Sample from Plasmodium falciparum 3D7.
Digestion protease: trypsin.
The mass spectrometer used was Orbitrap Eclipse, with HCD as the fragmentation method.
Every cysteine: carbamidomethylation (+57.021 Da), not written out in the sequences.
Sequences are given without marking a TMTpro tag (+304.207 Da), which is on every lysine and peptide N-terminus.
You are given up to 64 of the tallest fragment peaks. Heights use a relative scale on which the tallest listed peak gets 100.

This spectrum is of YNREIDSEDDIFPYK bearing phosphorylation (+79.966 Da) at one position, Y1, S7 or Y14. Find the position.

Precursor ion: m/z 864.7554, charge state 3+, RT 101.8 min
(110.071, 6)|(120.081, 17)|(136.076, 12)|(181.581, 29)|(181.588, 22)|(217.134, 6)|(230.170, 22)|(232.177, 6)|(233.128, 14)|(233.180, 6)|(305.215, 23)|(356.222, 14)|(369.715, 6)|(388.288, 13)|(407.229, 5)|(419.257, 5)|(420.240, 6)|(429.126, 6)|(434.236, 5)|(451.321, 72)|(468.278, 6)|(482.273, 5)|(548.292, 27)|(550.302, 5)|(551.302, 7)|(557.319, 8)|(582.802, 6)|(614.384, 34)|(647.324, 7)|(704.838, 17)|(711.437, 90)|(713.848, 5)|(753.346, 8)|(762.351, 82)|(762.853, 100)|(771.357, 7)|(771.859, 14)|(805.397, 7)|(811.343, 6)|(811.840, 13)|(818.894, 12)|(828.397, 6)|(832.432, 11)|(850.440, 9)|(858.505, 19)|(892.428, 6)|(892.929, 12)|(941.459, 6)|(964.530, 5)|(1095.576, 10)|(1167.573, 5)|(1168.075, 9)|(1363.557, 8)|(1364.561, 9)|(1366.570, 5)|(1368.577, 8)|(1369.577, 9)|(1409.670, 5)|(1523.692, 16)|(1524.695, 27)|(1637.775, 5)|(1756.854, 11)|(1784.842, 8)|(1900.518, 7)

The site is S7, that is, YNREIDS(+79.97)EDDIFPYK. Compatible with b_1 at 468.278, b_6(2+) at 548.292 and b_6 at 1095.576: S7. Not compatible: Y1. Judged by y_2 at 614.384, y_3 at 711.437 and y_4 at 858.505, the fit is to S7 and not to Y14.

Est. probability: 0.99
Annotated peaks: [(120.08, "F immonium"), (136.08, "Y immonium"), (305.22, "intact tag"), (356.22, "y_3(2+)"), (369.72, "b_3(2+)"), (434.24, "b_4(2+)"), (451.32, "y_1"), (468.28, "b_1"), (548.29, "b_6(2+)"), (582.80, "b_7-H3PO4(2+)"), (614.38, "y_2"), (647.32, "b_8-H3PO4(2+)"), (704.84, "b_9-H3PO4(2+)"), (711.44, "y_3"), (762.35, "b_10-H3PO4(2+)"), (762.85, "b_10-H3PO4(2+) 13C"), (811.34, "b_10(2+)"), (818.89, "b_11-H3PO4(2+)"), (850.44, "b_4-NH3"), (858.51, "y_4"), (892.43, "b_12-H3PO4(2+)"), (892.93, "b_12-H3PO4(2+) 13C"), (1095.58, "b_6"), (1523.69, "b_10-H3PO4"), (1524.70, "b_10-H3PO4 13C"), (1756.85, "y_12-H3PO4")]